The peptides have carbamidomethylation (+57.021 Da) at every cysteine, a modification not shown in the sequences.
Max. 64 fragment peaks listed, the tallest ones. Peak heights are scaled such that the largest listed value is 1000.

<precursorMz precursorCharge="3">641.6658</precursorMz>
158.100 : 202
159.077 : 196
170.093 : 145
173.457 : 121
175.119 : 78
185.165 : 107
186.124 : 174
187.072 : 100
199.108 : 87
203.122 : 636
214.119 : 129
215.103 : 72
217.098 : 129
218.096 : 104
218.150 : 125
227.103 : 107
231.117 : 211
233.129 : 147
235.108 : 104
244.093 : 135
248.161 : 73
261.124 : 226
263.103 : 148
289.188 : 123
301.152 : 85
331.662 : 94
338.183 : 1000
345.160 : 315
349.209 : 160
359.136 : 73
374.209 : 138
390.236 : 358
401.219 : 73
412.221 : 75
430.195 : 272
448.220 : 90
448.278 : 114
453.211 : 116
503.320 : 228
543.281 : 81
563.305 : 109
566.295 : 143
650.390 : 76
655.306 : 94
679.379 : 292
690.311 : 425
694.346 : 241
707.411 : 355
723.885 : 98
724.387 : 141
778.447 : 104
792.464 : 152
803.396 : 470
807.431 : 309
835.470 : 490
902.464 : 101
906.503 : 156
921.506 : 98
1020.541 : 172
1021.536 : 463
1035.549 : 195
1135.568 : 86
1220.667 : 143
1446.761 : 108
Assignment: GKEDPYLVN[+0.9840]AGAGFITAAK (0.98)
PTMs: deamidation on N9 | Calculated mass: 1921.9785 Da | Precursor mass error: -1.5 ppm | Bonds covered: 14 of 18 | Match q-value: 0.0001 | Observed mass: 1921.976 Da | Order not shown by the fragments: G1-K2, E3-D4, P5-Y6, A18-K19
Ions assigned: 186.12: b2; 218.15: y2; 244.09: int N[+0.9840]AG; 289.19: y3; 374.21: int PYL; 390.24: y4; 430.20: b4; 503.32: y5; 650.39: y6; 690.31: b6; 707.41: y7; 778.45: y8; 803.40: b7; 835.47: y9; 902.46: b8; 906.50: y10; 1021.54: y11

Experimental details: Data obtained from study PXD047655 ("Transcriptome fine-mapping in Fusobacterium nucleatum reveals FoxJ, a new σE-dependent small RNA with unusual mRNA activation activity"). The analysed material came from Fusobacterium nucleatum subsp. nucleatum ATCC 23726. Proteins were cut into peptides with trypsin. Instrument = Orbitrap Fusion; fragmentation = HCD.